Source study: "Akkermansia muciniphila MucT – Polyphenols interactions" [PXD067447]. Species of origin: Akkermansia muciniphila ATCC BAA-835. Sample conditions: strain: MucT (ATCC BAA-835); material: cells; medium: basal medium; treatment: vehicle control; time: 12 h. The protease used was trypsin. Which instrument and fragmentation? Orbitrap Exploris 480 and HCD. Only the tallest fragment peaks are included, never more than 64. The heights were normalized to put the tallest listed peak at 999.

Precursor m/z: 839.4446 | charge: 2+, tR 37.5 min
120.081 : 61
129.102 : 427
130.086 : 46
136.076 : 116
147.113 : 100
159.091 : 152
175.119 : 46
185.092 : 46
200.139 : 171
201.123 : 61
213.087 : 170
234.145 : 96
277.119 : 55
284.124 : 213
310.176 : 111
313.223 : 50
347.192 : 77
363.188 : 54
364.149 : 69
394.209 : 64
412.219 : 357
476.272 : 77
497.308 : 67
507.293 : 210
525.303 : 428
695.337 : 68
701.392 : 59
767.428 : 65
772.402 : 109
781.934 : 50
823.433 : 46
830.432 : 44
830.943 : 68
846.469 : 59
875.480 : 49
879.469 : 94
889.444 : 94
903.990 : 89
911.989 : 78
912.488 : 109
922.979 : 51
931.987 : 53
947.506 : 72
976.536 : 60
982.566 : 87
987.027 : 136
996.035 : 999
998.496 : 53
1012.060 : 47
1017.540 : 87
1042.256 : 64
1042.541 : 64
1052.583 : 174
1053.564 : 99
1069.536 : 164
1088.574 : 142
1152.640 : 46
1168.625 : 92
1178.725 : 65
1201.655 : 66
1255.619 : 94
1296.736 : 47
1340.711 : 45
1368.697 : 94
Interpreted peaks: 147.11 is y1, 347.19 is y3, 889.44 is y8, 1017.54 is y9, 1088.57 is y10, 1201.66 is y11, 701.39 is y13^2, 277.12 is b2, 364.15 is b3, 129.10 is y1-H2O, 130.09 is y1-NH3, 1296.74 is y12-H2O, 830.43 is prec-H2O^2, 120.08 is imm. F, 159.09 is imm. W
Rank 1: FESLLAKADAWVAEK (very high)
Chemical formula: C78H120N18O23
Theoretical neutral mass: 1676.8774 Da
Error: -1.6 ppm
Intensity explained: 21%
Bonds covered: 8 of 14
From protein: Methylmalonyl-CoA mutase (Amuc_1984, B2UNS9)
Position in protein: 541-555
Measured neutral mass: 1676.875 Da
Stretches of unproven order: F1-E2, A8-V12, A13-E14